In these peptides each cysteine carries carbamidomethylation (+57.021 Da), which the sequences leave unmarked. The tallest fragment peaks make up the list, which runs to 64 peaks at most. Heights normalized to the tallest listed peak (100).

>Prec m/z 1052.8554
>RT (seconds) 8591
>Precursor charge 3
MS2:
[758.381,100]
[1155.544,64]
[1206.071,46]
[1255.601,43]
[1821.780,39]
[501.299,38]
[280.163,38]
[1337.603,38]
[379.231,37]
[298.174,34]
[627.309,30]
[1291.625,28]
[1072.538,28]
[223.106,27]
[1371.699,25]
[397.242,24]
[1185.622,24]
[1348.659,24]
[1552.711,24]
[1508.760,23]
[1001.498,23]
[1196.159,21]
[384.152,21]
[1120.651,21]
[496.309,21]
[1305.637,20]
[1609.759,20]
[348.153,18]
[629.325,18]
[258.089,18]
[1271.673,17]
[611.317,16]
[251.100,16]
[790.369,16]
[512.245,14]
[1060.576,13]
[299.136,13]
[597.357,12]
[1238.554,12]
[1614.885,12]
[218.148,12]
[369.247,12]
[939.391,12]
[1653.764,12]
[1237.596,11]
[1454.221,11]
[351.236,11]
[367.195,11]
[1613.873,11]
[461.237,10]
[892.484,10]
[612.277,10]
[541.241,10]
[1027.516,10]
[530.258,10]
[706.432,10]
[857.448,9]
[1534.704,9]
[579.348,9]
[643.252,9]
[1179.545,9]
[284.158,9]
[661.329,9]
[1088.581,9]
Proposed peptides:
1) SYPLSVVTPSESCGLAHWLAGSVPCPSVAK (0.99)
PTMs: only the fixed ones | Chemical formula: C140H218N36O43S2 | Precursor mass error: +0.8 ppm | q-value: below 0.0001 | Protein match: Uncharacterized LOC115594137 (si:dkey-250d21.1, A0A671VPK0) | Protein's organism: Sparus aurata | Order not fixed by the main ion series: S1-Y2, S5-V6, P9-A16, G21-S22, P26-V28, A29-K30
Peak identities: y2+ (218.148) | a2+ (223.106) | b2+ (251.100) | int(PC) (258.089) | int(PLS-H2O) (280.163) | int(SVP) (284.158) | int(PLS) (298.174) | b3+ (348.153) | int(PLSV) (397.242) | b4+ (461.237) | int(PLSVV) (496.309) | y5+ (501.299) | b5-H2O+ (530.258) | int(PCPSV) (541.241) | int(PLSVVT) (597.357) | int(PCPSVA) (612.277) | b6-H2O+ (629.325) | y6+ (661.329) | y7+ (758.381) | y8+ (857.448) | y10+ (1001.498) | y11+ (1072.538) | y22++ (1155.544) | y12+ (1185.622) | y23++ (1206.071) | y24++ (1255.601) | y26++ (1348.659) | y13+ (1371.699) | y14+ (1508.760)

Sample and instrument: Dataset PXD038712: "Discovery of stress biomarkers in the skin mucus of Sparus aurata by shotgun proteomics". The analysed material came from Sparus aurata. Sample details: material: skin mucus; treatment: repeated net-handling. The proteins were cleaved with trypsin. Spectrometer: Q Exactive.